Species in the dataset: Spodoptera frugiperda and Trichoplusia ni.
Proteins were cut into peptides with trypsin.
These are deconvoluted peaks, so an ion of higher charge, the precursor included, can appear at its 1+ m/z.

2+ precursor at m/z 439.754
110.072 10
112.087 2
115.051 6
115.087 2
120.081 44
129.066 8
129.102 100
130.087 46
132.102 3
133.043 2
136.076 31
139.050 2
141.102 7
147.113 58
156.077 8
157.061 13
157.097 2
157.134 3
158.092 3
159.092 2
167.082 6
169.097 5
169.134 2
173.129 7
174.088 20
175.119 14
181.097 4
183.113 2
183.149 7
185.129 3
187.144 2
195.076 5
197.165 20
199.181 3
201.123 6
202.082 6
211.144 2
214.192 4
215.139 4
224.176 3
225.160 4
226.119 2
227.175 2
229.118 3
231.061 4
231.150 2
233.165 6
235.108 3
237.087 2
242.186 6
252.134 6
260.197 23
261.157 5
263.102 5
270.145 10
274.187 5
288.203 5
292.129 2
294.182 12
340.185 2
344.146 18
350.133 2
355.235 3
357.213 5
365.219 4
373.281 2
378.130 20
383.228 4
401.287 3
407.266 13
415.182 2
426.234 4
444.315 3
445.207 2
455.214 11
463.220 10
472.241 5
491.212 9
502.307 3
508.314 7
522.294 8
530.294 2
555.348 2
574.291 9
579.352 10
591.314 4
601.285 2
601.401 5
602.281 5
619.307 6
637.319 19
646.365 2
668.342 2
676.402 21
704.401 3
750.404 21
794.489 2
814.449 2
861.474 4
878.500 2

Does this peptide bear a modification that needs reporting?
The answer is no.

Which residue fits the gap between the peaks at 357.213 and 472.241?
Gap 115.028: aspartate (D), residue mass 115.027.

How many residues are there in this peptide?
7 residues.

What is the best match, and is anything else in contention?
  KIDDFLK [0.99]

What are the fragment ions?
120.081 → imm(F)
129.102 → y1-H2O
130.087 → y1-NH3
147.113 → y1
214.192 → a2
224.176 → b2-H2O
225.160 → b2-NH3
242.186 → b2
260.197 → y2
340.185 → b3-NH3
344.146 → internal IDD
357.213 → b3
378.130 → internal DDF
407.266 → y3
455.214 → b4-NH3
472.241 → b4
491.212 → internal IDDF
522.294 → y4
591.314 → a5
602.281 → b5-NH3
619.307 → b5
637.319 → y5
750.404 → y6
878.500 → prec